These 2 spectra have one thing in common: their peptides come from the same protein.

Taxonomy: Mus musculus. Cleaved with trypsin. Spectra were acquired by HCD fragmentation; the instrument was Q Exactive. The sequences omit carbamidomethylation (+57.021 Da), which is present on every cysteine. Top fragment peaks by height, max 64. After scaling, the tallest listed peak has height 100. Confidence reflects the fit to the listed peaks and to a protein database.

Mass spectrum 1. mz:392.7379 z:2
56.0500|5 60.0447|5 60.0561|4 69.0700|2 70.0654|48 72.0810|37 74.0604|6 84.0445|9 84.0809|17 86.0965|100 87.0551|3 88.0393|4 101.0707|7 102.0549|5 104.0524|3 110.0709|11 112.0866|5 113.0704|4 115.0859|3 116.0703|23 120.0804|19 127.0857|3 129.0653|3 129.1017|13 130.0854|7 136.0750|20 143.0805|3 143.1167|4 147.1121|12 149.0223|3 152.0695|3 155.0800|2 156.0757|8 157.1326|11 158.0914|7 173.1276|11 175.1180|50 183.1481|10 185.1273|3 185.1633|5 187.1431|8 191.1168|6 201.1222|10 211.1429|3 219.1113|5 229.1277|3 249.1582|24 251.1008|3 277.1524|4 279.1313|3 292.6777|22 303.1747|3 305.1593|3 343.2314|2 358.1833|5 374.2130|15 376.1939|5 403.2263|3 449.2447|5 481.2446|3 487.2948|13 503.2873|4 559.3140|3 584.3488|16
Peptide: LSPLAQR (confidence 0.99)
What each peak is: imm(L/I) (86.10) | y1 (175.12) | imm(P) (70.07) | y5++ (292.68) | y5 (584.35) | y3 (374.21) | y4 (487.29) | a2 (173.13) | LA-CO internal (157.13) | PL-CO internal (183.15) | b2 (201.12) | imm(Q-NH3) (84.04) | y1-NH3 (158.09) | imm(Q) (101.07) | imm(S) (60.04) | imm(R-NH3) (112.09) | PL internal (211.14) | y2 (303.17) | LA internal (185.13)

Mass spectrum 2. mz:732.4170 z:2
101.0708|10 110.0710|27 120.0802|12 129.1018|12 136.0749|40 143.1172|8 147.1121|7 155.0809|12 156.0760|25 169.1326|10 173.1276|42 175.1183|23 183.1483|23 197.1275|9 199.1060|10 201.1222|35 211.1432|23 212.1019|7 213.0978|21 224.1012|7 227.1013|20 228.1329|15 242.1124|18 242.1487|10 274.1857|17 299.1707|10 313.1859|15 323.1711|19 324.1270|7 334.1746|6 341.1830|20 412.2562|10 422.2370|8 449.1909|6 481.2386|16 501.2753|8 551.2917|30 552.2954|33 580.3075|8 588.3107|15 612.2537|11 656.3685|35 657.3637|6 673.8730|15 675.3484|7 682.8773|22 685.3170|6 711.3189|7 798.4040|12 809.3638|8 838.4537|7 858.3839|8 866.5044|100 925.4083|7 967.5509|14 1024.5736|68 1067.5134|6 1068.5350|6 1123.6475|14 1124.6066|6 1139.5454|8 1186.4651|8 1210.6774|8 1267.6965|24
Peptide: VPGSVGTPLPGVEVR (confidence 0.99)
What each peak is: y8 (866.50) | y10 (1024.57) | y6 (656.37) | y13 (1267.70) | y1 (175.12) | y14++ (682.88) | b4 (341.18) | b4-H2O (323.17) | PGS internal (242.11) | y2 (274.19) | y14-H2O++ (673.87) | a4 (313.19) | y9 (967.55) | y11 (1123.65) | a2 (169.13) | b2 (197.13) | y12 (1210.68) | b5-H2O (422.24) | b7-H2O (580.31) | PGS-H2O internal (224.10)

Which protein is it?
Malonate--CoA ligase ACSF3, mitochondrial (Acsf3, Q3URE1).

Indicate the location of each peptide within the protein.
LSPLAQR (156-162), VPGSVGTPLPGVEVR (373-387).

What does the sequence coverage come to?
Covered residues: 22/583 (4%).